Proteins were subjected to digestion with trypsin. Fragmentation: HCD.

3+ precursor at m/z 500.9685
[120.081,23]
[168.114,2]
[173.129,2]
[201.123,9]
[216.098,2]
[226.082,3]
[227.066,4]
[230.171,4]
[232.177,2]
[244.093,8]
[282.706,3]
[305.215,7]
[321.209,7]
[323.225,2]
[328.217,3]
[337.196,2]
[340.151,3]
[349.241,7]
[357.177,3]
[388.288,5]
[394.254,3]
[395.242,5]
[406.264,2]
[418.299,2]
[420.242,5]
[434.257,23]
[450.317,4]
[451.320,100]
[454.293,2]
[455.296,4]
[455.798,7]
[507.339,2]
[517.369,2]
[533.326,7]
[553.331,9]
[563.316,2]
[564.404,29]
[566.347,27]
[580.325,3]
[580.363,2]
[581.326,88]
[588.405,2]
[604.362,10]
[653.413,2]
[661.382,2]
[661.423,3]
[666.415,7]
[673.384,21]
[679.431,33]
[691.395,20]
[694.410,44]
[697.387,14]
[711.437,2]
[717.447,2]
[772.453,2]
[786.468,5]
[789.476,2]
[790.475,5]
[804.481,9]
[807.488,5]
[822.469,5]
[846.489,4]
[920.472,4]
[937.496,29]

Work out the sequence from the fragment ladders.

Neutral precursor mass: 1499.884 Da, from m/z 500.9685 at charge 3+.

y ions: C-terminus first, starting mass water plus a proton (19.018):
y1 451.320: +432.302 = K(+304.21)
y2 564.404: +113.084 = L/I
y3 679.431: +115.027 = D
y4 807.488: +128.057 = Q
Remaining mass between the last y ion and MH+: 693.40 = residues left unassigned

The b ions, taken from the N-terminus, build up from a proton (1.007):
b1 434.257: +433.250 = E with the terminal +304.21
b2 581.326: +147.069 = F
b3 694.410: +113.084 = L/I
b4 822.469: +128.059 = Q
b5 937.496: +115.027 = D
Whole peptide (MH+, less water) minus the last b ion: 545.38 = a gap, perhaps K(+304.21) + L/I

The sequence assigned to this spectrum is [+304.2071]-EFLQDLK[+304.2071], and its computed mass is 1499.884 Da. Caveat: nothing in these steps tells L from I.

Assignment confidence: 98%
Fragment matches: 120.08 [Imm-F], 216.10 [int(QD-28)], 244.09 [int(QD)], 282.71 [y2(2+)], 305.22 [intact tag], 357.18 [int(LQD)], 395.24 [y4-18(2+)], 406.26 [a1], 434.26 [b1], 451.32 [y1], 553.33 [a2], 563.32 [b2-18], 564.40 [y2], 581.33 [b2], 661.42 [y3-18], 666.42 [a3], 679.43 [y3], 694.41 [b3], 789.48 [y4-18], 807.49 [y4], 822.47 [b4], 920.47 [b5-17], 937.50 [b5]